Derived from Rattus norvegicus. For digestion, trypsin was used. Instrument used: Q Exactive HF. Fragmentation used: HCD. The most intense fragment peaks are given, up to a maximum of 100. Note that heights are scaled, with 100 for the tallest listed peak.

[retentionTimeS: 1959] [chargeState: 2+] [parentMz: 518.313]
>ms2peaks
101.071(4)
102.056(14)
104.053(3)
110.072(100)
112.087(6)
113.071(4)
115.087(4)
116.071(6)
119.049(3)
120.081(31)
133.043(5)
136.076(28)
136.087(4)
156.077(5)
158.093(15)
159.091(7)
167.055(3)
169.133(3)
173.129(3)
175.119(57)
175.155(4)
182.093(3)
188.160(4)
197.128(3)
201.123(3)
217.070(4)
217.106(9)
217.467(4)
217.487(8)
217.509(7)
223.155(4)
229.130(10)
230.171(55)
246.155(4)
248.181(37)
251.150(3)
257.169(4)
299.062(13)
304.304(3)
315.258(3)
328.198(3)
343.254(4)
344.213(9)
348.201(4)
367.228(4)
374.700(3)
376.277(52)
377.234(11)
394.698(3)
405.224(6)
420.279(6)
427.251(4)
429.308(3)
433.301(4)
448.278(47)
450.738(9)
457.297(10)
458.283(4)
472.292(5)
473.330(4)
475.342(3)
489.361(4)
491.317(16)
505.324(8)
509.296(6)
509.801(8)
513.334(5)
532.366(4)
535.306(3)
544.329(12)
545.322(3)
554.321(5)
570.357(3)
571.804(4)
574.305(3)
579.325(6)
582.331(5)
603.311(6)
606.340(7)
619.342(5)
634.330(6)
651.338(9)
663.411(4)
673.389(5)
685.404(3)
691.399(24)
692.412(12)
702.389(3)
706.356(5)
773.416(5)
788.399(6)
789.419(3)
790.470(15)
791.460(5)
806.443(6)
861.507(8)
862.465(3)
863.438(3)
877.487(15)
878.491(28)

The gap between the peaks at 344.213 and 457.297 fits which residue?
The distance between the peaks is 113.084, which fits the residue mass of leucine or isoleucine (L/I), 113.084.

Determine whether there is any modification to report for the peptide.
Yep: a TMT 6/10/11-plex tag on the N-terminus.

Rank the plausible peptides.
[TMT6plex]-NLSFVAR, probability 98%

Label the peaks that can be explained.
175.119 y1 +R | 246.155 y2 +A | 579.325 y5 +SFV | 692.412 y6 +L | 344.213 b1 +[TMT6plex]-N | 457.297 b2 +L | 544.329 b3 +S | 691.399 b4 +F | 790.470 b5 +V | 861.507 b6 +A | 158.093 y1-NH3 | 229.130 y2-NH3 | 328.198 y3-NH3 | 673.389 b4-H2O | 429.308 a2 | 509.801 precursor-NH3(2+) | 112.087 immonium R-NH3 | 120.081 immonium F | 230.171 tag ion

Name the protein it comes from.
Tuberin (Tsc2, P49816), residues 1709 to 1715.

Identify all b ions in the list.
b1, b2, b3, b4, b5 and b6.

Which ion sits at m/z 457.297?
At m/z 457.297: b2, corresponding to the first 2 residues (NL), charge 1+.

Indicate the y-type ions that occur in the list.
y1, y2, y5 and y6.